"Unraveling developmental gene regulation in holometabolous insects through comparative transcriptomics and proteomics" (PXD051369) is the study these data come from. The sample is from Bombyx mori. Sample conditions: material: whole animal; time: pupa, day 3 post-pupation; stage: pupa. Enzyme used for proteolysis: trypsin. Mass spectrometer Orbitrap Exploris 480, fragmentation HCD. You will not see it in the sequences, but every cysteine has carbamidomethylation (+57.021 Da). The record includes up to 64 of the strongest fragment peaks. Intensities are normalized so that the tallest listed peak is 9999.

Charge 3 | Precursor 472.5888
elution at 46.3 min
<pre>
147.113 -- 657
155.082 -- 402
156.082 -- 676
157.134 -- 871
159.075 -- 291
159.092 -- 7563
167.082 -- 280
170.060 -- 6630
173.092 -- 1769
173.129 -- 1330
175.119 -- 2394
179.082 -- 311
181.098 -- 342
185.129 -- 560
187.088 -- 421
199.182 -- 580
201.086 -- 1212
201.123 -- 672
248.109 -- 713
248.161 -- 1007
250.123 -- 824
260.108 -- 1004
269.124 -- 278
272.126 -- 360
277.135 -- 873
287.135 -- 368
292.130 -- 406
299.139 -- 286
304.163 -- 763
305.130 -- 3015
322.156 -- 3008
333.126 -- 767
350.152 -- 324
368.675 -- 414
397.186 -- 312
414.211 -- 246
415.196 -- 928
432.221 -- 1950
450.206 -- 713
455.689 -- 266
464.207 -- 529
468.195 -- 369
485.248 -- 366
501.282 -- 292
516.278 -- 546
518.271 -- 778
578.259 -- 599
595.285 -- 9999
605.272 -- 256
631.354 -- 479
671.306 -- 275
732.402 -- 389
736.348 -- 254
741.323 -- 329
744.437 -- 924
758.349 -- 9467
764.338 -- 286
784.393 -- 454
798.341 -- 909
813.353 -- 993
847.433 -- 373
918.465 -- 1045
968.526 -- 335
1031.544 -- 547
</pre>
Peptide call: AEALLADNRVDTK
Match confidence: good
Modified residues: none; Molecular formula: C59H102N18O22; Monoisotopic mass: 1414.7416 Da; Matched intensity: 10%; Backbone bonds with an ion: 8 of 12; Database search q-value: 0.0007; Observed mass: 1414.745 Da; Order not shown by the fragments: A1-E2, N8-D11
Annotation: y1 = 147.11, a2 = 173.09, b2 = 201.09, y2 = 248.16, b3 = 272.13, y9 2+ = 516.28, y6 = 732.40, y7 = 847.43, y8 = 918.47, y9 = 1031.54